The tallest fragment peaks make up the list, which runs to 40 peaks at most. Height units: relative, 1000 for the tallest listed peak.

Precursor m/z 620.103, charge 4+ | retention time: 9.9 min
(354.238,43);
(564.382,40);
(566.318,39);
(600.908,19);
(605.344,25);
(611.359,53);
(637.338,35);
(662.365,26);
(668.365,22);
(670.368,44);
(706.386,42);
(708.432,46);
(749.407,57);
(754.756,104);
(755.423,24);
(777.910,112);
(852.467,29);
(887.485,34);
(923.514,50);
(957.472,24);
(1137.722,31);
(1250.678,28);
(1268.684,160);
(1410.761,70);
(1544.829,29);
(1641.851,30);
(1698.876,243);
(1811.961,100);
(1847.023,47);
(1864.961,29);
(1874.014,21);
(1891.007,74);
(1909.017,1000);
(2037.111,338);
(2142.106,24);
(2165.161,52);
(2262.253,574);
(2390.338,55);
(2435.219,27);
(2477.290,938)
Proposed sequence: SKPKKPLGSGSAAPQRPIATQRTT
Probability correct: 99%
Not ruled out: none close
PTMs: none; Chemical formula: C106H185N35O33; Calculated monoisotopic mass: 2476.3874 Da; Matched intensity: 67%; Bonds covered: 14 of 23; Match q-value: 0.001; Protein: Microtubule-associated protein RP/EB family member 1 (Mapre1, Q66HR2); Species: Rattus norvegicus
Peak labels: 1909.017 [y19], 2262.253 [y22], 2037.111 [y20], 1698.876 [y17], 1268.684 [y11], 777.910 [y15(2+)], 754.756 [y22(3+)], 1811.961 [y18], 1891.007 [y19-18], 1410.761 [y13], 749.407 [y14(2+)], 2390.338 [y23], 2165.161 [y21], 670.368 [y12(2+)], 564.382 [int. PKKPL], 566.318 [y22(4+)], 887.485 [y8], 1641.851 [y16], 1250.678 [y11-18], 605.344 [b13(2+)]

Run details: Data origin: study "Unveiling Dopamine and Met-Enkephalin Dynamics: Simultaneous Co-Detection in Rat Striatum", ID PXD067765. Sample from Rattus norvegicus. Experimental condition: material: striatal slice releasate; extract: C18 microbead capture. No enzymatic digestion preceded the measurement of these peptides. Run on timsTOF Pro 2.